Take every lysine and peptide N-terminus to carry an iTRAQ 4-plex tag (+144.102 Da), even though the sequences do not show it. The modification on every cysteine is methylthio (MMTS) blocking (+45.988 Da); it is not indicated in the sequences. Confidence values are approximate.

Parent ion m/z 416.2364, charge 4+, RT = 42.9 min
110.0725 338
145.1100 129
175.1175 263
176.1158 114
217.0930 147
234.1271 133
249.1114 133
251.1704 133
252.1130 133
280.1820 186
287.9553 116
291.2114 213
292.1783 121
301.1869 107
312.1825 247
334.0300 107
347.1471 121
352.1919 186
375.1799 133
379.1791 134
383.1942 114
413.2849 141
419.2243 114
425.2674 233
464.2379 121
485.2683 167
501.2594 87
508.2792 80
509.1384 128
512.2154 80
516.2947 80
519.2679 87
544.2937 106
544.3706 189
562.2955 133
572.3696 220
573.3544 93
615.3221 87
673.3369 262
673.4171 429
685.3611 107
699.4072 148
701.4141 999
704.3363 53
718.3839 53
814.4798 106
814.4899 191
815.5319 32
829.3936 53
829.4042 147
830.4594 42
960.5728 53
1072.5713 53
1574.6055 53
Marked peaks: [(175.1175, "y1 +R"), (312.1825, "y2 +H"), (425.2674, "y3 +I"), (251.1704, "b3 2+ +RLS"), (572.3696, "b4 +A"), (701.4141, "b5 +E"), (814.4899, "b6 +L"), (352.1919, "y6-NH3 2+"), (830.4594, "y7-H2O"), (1072.5713, "y9-H2O"), (544.3706, "a4"), (673.4171, "a5"), (110.0725, "immonium H"), (145.1100, "whole tag")]
Assignment: RLSAELQTGHIHR
Confidence in the match: very strong, 99%
Elemental formula: C68[13C]3H120N25[15N]O20
Calculated monoisotopic mass: 1660.9243 Da
Backbone bonds with an ion: 7 of 12
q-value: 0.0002
Residues whose order the peaks leave open: R1-S3, Q7-H10

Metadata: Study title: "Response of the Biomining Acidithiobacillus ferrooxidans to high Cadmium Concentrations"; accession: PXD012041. The biological source of the sample is Acidithiobacillus ferrooxidans ATCC 53993. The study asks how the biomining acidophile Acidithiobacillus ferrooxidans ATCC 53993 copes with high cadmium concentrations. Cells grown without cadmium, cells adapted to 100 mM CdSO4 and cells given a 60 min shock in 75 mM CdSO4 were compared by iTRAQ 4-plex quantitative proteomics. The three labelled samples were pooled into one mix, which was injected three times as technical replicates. Recorded for this sample: strain: ATCC 53993; material: cells; itraq mix: control (114), adapted to 100 mM CdSO4 (115), 60 min shock in 75 mM CdSO4 (116). enzyme=trypsin. Recorded on TripleTOF 5600.